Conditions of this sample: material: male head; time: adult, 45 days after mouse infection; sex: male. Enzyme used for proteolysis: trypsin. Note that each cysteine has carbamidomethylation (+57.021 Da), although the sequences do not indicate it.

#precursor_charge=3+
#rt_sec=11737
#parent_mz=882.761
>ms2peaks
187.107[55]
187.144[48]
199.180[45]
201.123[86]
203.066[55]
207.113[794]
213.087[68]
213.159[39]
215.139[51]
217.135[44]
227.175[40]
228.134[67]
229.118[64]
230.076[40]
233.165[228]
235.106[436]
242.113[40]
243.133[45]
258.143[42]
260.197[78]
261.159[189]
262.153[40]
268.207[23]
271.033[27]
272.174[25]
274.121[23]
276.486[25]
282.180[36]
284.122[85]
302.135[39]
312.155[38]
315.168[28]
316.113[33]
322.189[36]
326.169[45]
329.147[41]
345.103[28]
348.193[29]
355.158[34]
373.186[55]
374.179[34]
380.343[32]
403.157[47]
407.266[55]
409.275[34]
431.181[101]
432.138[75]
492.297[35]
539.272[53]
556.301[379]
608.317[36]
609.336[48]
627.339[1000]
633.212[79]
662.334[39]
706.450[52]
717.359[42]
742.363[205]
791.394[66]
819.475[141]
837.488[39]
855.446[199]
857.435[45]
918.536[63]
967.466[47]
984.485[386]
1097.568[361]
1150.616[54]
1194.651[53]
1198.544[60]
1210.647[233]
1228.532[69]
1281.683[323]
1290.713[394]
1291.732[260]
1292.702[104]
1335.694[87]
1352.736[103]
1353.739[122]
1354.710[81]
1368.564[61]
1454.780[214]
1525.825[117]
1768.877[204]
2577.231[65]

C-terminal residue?
Arginine, written R.

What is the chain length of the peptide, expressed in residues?
Number of residues: 24.

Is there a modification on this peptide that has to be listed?
No.

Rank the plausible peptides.
SFIDSNDVDEATAALLELDAPHFR
Confidence: 99%

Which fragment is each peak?
internal-LL-CO: 199.180
internal-ID-CO: 201.123
internal-DS: 203.066
a2: 207.113
internal-LE-CO: 215.139
internal-LL: 227.175
internal-ID: 229.118
internal-ND: 230.076
internal-FI-CO: 233.165
b2: 235.106
internal-LE: 243.133
internal-FI: 261.159
internal-DAP: 284.122
internal-EAT: 302.135
internal-ATAA: 315.168
internal-DEA: 316.113
y2: 322.189
internal-NDV: 329.147
b3: 348.193
internal-DSND: 432.138
y4-NH3: 539.272
y4: 556.301
y5: 627.339
y6: 742.363
y7: 855.446
y8-NH3: 967.466
y8: 984.485
y9: 1097.568
y10: 1210.647
y11: 1281.683
y12-NH3: 1335.694
y12: 1352.736
y12+i: 1353.739
y16: 1768.877

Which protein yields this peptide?
Programmed cell death protein 4 (G4M0A0), residues 400 to 423.